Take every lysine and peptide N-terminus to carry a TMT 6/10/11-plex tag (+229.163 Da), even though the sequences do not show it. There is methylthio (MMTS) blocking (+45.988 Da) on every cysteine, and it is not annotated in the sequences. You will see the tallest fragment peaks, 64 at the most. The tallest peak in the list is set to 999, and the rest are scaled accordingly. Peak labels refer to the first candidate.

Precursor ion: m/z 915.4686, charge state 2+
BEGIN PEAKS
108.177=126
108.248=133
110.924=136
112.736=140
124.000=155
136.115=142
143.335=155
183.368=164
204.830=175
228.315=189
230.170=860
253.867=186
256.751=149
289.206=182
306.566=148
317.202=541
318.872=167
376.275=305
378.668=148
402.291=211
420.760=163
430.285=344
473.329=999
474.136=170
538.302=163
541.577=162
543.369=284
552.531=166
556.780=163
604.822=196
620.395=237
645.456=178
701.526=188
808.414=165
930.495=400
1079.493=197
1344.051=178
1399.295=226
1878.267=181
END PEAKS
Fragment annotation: 376.28 [y1]; 473.33 [y2]; 620.40 [y3]; 317.20 [b1]; 430.29 [b2]; 543.37 [b3]; 930.50 [b6]; 1079.49 [b7]; 289.21 [a1]; 402.29 [a2]; 230.17 [cleaved tag]
Candidates:
1) SILEEECMFPK (0.99)
Modifications: only the fixed ones
Error: +2.6 ppm
Bonds covered: 8 of 10
Termini: one end was not made by the enzyme
Order not shown by the fragments: none

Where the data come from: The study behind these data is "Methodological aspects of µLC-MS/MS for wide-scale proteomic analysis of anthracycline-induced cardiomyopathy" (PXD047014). The specimen is from Oryctolagus cuniculus. The protein sample was treated with trypsin for digestion. Instrument and fragmentation method: Q Exactive, HCD.